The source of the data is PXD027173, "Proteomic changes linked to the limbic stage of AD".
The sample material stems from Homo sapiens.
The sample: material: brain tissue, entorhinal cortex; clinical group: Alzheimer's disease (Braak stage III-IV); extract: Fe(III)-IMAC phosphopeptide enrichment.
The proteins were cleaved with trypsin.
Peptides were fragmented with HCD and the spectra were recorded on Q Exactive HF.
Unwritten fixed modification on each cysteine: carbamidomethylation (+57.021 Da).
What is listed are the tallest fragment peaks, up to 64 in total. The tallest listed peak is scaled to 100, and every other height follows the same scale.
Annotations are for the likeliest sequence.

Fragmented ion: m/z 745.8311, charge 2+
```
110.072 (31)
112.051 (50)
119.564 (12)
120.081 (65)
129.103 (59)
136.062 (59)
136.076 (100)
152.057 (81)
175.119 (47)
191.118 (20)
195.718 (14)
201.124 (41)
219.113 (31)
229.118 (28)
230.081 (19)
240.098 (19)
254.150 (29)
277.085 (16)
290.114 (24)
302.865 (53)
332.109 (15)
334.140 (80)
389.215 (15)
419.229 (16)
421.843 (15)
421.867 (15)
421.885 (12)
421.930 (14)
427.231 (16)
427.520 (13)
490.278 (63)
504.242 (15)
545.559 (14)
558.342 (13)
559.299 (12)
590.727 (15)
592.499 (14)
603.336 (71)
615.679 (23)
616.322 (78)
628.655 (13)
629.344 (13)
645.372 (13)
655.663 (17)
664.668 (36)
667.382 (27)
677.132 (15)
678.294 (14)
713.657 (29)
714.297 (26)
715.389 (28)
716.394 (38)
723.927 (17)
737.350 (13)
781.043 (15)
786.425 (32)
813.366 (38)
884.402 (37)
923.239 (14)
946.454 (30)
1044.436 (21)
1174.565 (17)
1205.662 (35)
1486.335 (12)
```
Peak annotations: 175.119 y1 +R; 490.278 y4 +PFA; 714.297 y6 +GS[Phospho]; 813.366 y7 +V; 884.402 y8 +A; 1044.436 y9 +C; 219.113 b2 +FA; 334.140 b3 +D; 678.294 b6 +LCA; 559.299 y5-H3PO4; 616.322 y6-H3PO4; 715.389 y7-H3PO4; 786.425 y8-H3PO4; 946.454 y9-H3PO4; 1174.565 y11-H3PO4; 191.118 a2; 120.081 imm(F)
Leading candidate: FADLCAVGS[Phospho]PFAR - near certain
PTMs: phosphorylation on S9; Error: +3.4 ppm; Intensity explained: 34%; Bond coverage: 8 of 12; Measured neutral mass: 1489.648 Da; Order taken from the database: F1-A2, G8-S9, P10-A12